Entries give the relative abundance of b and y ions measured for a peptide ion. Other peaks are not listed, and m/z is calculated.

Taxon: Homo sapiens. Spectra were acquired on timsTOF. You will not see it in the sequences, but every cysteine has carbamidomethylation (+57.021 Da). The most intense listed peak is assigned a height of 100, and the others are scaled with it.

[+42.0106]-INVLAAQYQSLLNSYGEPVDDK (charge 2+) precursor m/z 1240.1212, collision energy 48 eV
377.167 <43> y3
482.297 <100> b4
553.334 <25> b5
573.288 <53> y5
752.430 <43> b7
759.352 <49> y7

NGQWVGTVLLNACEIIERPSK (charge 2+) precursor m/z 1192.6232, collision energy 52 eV
300.130 <100> b3
487.299 <45> y4
585.278 <33> b5
616.341 <32> y5
642.299 <59> b6
842.416 <87> b8
1068.584 <57> b10

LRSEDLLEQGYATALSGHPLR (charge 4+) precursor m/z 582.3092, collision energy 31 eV
261.661 <20> y4++
301.151 <18> b5++
333.688 <23> y6++
385.256 <23> y3
390.230 <29> y7++
425.748 <28> y8++
476.272 <24> y9++
478.756 <29> b8++
486.267 <12> b4
511.791 <52> y10++
522.315 <17> y4
571.296 <25> b10++
579.336 <22> y5
593.322 <35> y11++
601.294 <33> b5
621.833 <33> y12++
666.368 <29> y6
685.862 <19> y13++
688.346 <10> b12++
714.378 <100> b6
738.870 <11> b13++
750.384 <20> y14++
774.389 <13> b14++
779.452 <30> y7
827.462 <20> b7
850.489 <11> y8
951.537 <13> y9
956.505 <15> b8
1022.574 <39> y10
1084.563 <8> b9
1141.585 <7> b10
1185.637 <8> y11
1242.659 <9> y12

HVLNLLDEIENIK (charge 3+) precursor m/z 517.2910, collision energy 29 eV
350.219 <68> b3
403.232 <30> b7++
464.262 <100> b4
503.282 <59> y4
577.346 <42> b5
616.366 <39> y5
745.409 <68> y6
860.436 <46> y7
934.499 <46> b8
973.520 <33> y8

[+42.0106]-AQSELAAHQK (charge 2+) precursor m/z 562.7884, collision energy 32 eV
242.114 <30> b2
275.171 <56> y2
329.146 <33> b3
412.230 <70> y3
458.188 <26> b4
483.267 <75> y4
554.305 <83> y5
571.272 <40> b5
642.309 <37> b6
667.389 <61> y6
796.431 <19> y7
850.405 <15> b8
883.463 <100> y8
978.464 <32> b9
1011.522 <55> y9